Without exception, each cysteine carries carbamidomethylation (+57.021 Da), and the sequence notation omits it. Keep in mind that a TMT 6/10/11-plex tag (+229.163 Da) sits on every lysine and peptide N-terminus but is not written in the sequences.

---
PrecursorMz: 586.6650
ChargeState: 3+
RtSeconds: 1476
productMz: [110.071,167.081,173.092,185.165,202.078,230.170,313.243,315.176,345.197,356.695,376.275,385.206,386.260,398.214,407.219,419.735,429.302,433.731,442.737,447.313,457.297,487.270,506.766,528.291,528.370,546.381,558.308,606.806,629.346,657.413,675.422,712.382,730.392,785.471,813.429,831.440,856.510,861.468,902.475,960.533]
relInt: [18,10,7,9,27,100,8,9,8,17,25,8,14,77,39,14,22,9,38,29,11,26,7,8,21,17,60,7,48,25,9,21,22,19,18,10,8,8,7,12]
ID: DAAAATTAAGAE(-h2o)VAK
Estimated confidence: 0.50
Next best: none close
Fragment ions: {"376.275": "y1 +K", "447.313": "y2 +A", "546.381": "y3 +V", "657.413": "y4 +E(-h2o)", "785.471": "y6 +GA", "856.510": "y7 +A", "345.197": "b1 +D", "487.270": "b3 +AA", "558.308": "b4 +A", "629.346": "b5 +A", "730.392": "b6 +T", "831.440": "b7 +T", "902.475": "b8 +A", "429.302": "y2-H2O", "528.370": "y3-H2O", "712.382": "b6-H2O", "813.429": "b7-H2O", "173.092": "int. AT", "230.170": "intact tag"}

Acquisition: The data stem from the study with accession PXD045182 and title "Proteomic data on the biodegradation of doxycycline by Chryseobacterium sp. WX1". Origin (species): Chryseobacterium sp. P567. The enzyme used for digestion was trypsin. The spectra come from Orbitrap Exploris 480, and fragmentation was by HCD.